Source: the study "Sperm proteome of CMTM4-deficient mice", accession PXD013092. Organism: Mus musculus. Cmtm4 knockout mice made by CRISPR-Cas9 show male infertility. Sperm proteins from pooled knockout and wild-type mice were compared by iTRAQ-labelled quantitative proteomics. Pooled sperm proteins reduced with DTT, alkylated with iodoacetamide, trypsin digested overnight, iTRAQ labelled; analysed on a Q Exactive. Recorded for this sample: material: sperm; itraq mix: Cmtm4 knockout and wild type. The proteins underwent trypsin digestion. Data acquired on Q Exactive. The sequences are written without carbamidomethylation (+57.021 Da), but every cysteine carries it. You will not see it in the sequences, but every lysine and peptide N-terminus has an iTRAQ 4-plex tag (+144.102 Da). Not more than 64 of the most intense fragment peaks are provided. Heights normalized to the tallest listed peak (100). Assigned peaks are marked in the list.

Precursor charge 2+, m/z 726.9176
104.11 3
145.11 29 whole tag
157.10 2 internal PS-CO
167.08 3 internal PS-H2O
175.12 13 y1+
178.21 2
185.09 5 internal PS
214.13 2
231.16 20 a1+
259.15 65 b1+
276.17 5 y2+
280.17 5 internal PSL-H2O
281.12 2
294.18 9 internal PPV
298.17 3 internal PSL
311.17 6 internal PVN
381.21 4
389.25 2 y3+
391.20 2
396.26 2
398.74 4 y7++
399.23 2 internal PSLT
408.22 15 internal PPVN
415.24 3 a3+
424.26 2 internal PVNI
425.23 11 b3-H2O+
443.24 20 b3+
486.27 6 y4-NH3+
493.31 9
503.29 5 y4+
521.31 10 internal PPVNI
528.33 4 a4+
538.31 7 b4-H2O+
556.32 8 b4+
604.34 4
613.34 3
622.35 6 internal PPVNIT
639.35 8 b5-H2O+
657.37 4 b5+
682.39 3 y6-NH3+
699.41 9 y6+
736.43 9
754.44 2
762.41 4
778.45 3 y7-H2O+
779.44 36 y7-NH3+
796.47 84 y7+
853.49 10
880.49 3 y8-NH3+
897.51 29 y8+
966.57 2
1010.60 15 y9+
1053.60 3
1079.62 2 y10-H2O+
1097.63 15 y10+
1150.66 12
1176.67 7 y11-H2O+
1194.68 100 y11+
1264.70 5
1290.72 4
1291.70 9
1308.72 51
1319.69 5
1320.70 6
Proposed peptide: NPSLTPPVNITR
ID confidence: secure
Competing matches: none close
PTMs: only the fixed ones
Formula: C61[13C]3H109N18[15N]O19
Calculated monoisotopic mass: 1451.8218 Da
Mass error: -0.8 ppm
Matched intensity: 79%
Cleavages seen: 10 of 11
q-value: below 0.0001
Organism: Mus musculus
Observed mass: 1451.821 Da
Order not fixed by the main ion series: P7-V8